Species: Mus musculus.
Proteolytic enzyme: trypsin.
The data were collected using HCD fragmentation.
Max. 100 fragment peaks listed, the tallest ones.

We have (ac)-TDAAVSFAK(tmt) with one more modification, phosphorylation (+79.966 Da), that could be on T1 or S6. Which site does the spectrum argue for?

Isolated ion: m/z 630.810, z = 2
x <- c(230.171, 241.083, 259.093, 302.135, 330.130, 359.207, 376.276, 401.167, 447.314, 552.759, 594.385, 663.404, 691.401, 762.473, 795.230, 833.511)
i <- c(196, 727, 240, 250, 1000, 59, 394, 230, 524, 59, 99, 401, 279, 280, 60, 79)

The fragment evidence, b2 at 259.093, b3 at 330.130 and b4 at 401.167, agrees with S6 but not with T1. Result: site S6, (ac)-TDAAVS(ph)FAK(tmt).

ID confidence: very high, 99%
Assignments:
* 230.171 = cleaved tag
* 241.083 = b2-H2O
* 259.093 = b2
* 302.135 = a3
* 330.130 = b3
* 376.276 = y1
* 401.167 = b4
* 447.314 = y2
* 594.385 = y3
* 663.404 = y4-H3PO4
* 762.473 = y5-H3PO4
* 833.511 = y6-H3PO4